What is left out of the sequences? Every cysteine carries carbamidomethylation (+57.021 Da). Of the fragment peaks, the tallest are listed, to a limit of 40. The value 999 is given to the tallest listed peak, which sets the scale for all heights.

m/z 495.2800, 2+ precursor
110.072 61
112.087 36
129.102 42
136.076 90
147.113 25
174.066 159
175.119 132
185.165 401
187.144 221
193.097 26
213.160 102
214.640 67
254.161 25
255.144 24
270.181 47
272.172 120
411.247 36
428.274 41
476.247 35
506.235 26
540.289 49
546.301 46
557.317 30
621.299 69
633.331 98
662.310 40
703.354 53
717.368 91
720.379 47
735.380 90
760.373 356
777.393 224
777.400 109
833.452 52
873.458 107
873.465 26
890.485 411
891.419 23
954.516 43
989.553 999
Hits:
- VLGYERPR, 99%
Chemical formula: C44H72N14O12
Monoisotopic mass: 988.5454 Da
Error: +0.0 ppm
Matched intensity: 69%
Peptide ends: one end was not made by the enzyme
Order not shown by the fragments: none
Peaks accounted for:
m/z 175.12: y1+
m/z 272.17: y2+
m/z 428.27: y3+
m/z 557.32: y4+
m/z 720.38: y5+
m/z 777.40: y6+
m/z 890.49: y7+
m/z 213.16: b2+
m/z 270.18: b3+
m/z 254.16: y2-H2O+
m/z 255.14: y2-NH3+
m/z 411.25: y3-NH3+
m/z 540.29: y4-NH3+
m/z 703.35: y5-NH3+
m/z 760.37: y6-NH3+
m/z 873.46: y7-NH3+
m/z 185.17: a2+
m/z 989.55: parent+
m/z 506.24: internal GYER
m/z 112.09: R-NH3 immonium
m/z 136.08: Y immonium

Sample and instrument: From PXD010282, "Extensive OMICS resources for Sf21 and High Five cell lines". Organisms in this study: Spodoptera frugiperda and Trichoplusia ni. Experimental condition: strain: Sf21; material: cells; extract: tryptic peptides, high pH reversed-phase prefractionated; method: MaxQuant Andromeda peak list, HCD FTMS. The proteins were cleaved with trypsin. Where isotope peaks gave a fragment's charge, it was converted to its singly charged m/z.